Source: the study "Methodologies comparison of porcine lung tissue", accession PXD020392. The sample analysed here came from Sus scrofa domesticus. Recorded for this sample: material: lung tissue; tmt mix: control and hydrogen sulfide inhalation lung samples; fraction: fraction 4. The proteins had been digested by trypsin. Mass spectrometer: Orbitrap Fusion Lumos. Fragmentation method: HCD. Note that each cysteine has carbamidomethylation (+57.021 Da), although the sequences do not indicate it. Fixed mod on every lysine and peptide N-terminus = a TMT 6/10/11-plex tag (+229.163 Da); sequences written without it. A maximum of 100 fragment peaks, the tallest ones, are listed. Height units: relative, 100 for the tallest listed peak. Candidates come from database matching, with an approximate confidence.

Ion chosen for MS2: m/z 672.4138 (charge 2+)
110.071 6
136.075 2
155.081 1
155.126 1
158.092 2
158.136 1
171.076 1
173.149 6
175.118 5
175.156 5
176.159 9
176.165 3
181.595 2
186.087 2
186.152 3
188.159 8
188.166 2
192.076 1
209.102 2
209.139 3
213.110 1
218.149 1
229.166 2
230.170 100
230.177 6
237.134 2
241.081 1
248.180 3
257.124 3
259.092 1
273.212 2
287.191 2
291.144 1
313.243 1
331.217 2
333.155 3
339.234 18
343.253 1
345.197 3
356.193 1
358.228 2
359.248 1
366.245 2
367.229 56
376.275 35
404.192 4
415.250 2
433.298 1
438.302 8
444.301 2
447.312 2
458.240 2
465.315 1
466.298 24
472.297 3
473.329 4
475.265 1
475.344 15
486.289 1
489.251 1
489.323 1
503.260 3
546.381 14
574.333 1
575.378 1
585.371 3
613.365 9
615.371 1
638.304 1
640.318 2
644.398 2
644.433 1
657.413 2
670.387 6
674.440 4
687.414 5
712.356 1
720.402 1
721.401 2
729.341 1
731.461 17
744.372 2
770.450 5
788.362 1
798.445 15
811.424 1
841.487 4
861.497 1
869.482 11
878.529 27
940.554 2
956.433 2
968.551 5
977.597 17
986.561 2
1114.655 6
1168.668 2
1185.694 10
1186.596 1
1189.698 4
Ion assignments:
376.275,y1 +K
475.344,y2 +V
546.381,y3 +A
674.440,y4 +Q
731.461,y5 +G
878.529,y6 +F
977.597,y7 +V
367.229,b1 +H
466.298,b2 +V
613.365,b3 +F
670.387,b4 +G
798.445,b5 +Q
869.482,b6 +A
968.551,b7 +V
359.248,y1-NH3
657.413,y4-NH3
861.497,y6-NH3
339.234,a1
438.302,a2
585.371,a3
770.450,a5
841.487,a6
940.554,a7
158.092,int. GQ-CO
186.087,int. GQ
257.124,int. GQA
333.155,int. FGQ
356.193,int. GQAV
404.192,int. FGQA
110.071,immonium H
230.170,whole tag
Peptide matches:
1. HVFGQAVK (almost certain)
Modified residues: only the fixed ones
Theoretical neutral mass: 1342.8127 Da
Mass error: +0.3 ppm
Explained intensity: 72%
Bonds covered: 7 of 7
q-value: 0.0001
Protein match: Coronin (CORO1C, A0A8D1BY18)
Position in protein: 49-56
Protein's organism: Sus scrofa
Precursor neutral mass: 1342.813 Da
Residues whose order the peaks leave open: none